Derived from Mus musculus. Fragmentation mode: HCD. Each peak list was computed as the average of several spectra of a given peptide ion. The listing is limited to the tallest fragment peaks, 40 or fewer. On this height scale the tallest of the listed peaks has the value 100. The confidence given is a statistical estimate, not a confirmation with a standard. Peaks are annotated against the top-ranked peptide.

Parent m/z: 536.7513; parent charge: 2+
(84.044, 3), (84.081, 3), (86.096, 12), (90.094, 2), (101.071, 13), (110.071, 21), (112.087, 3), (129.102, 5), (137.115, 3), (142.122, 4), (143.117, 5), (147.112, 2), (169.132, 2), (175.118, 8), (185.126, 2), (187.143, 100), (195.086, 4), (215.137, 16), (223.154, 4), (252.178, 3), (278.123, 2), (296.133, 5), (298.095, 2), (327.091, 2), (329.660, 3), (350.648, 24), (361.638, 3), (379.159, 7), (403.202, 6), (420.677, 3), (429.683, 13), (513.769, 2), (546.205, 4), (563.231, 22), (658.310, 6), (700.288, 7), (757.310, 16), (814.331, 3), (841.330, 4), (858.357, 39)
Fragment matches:
175.118	y1
403.202	y3
563.231	y4
700.288	y5
350.648	y5++
757.310	y6
379.159	y6++
858.357	y7
429.683	y7++
215.137	b2
546.205	y4-NH3
841.330	y7-NH3
420.677	y7-H2O++
187.143	a2
195.086	internal GH
278.123	internal TGH-H2O
296.133	internal TGH
298.095	internal HC[+57.0215]
86.096	immonium L/I
110.071	immonium H
112.087	immonium R-NH3
Top hit: TITGHC[+57.0215]NNR
Conf.: 0.99
Bond coverage: 6 of 8
From protein: Myeloperoxidase (Mpo, P11247)
Position in protein: 149-157
Residues the ladder does not order: T1-I2